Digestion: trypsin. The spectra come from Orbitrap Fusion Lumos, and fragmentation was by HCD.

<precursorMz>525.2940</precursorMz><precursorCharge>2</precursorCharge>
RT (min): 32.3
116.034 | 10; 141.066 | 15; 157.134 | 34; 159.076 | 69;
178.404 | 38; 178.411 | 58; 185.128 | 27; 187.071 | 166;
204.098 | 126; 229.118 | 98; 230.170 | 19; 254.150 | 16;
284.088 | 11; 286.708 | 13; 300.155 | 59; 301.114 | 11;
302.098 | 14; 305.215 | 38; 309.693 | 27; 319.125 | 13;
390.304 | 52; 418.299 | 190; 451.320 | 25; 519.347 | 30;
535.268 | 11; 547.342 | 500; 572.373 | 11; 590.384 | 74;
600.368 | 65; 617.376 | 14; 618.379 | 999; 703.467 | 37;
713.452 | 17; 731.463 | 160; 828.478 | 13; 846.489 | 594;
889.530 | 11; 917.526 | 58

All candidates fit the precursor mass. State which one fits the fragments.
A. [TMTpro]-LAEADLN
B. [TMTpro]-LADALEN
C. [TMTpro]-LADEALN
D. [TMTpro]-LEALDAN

Answer: D
Series b and y, matched ions: 3 for A, 2 for B, 2 for C and 8 for D.

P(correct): 99%
What each peak is: 204.098 = y2, 319.125 = y3, 418.299 = b1, 547.342 = b2, 618.379 = b3, 731.463 = b4, 846.489 = b5, 917.526 = b6, 116.034 = y1-NH3, 187.071 = y2-NH3, 301.114 = y3-H2O, 302.098 = y3-NH3, 600.368 = b3-H2O, 713.452 = b4-H2O, 828.478 = b5-H2O, 390.304 = a1, 519.347 = a2, 590.384 = a3, 703.467 = a4, 889.530 = a6, 157.134 = internal AL-CO, 185.128 = internal AL, 229.118 = internal LD, 300.155 = internal ALD, 305.215 = intact tag